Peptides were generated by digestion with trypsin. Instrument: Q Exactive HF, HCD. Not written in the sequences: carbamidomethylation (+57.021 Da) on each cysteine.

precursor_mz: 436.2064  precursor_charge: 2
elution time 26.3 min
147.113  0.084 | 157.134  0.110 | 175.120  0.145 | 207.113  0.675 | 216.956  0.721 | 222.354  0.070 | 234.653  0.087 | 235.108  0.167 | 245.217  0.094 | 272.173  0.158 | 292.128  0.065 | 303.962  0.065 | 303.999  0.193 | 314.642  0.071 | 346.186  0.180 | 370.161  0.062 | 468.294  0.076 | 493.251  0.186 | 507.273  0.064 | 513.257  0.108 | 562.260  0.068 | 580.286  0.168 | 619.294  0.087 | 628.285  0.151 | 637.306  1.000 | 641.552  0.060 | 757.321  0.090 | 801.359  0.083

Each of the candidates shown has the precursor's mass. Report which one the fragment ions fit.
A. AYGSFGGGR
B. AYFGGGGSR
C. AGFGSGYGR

A (AYGSFGGGR). Ion matches (b and y): 7 for A, 3 for B and 1 for C.

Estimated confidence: very high, 99%
Annotated peaks:
y1: 175.120
a2: 207.113
b2: 235.108
b3: 292.128
y4: 346.186
y5: 493.251
y6: 580.286
y7-H2O: 619.294
y7: 637.306